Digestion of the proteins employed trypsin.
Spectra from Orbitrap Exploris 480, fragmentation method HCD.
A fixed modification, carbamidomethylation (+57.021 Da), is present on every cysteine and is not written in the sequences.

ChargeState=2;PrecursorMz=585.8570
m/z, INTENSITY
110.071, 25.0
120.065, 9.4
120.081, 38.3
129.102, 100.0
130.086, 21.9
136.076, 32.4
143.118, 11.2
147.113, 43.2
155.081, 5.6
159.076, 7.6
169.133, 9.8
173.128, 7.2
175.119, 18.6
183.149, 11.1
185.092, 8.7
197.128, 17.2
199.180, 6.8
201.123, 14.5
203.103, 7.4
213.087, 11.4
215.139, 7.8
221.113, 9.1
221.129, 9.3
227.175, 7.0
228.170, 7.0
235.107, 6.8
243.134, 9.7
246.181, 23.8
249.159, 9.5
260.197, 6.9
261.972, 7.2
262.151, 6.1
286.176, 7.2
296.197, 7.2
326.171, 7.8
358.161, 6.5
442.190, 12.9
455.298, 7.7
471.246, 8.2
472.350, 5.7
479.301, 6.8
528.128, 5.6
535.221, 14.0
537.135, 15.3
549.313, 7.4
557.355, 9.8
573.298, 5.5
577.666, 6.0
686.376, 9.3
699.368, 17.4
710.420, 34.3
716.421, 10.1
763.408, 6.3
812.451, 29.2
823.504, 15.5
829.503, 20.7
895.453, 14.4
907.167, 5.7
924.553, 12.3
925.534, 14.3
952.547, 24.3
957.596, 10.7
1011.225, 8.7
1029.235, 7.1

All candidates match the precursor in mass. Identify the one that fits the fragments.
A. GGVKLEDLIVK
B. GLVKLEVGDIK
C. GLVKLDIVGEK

The answer is GGVKLEDLIVK, option A. The b and y ions that match come to 11 for A, 3 for B and 2 for C.

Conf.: 99%
Peak labels:
m/z 129.102: y1-18
m/z 130.086: y1-17
m/z 147.113: y1
m/z 228.170: y2-18
m/z 246.181: y2
m/z 358.161: internal LED
m/z 455.298: b5
m/z 471.246: internal LEDL
m/z 472.350: y4
m/z 479.301: y8^2
m/z 699.368: b7
m/z 716.421: y6
m/z 812.451: b8
m/z 829.503: y7
m/z 925.534: b9
m/z 957.596: y8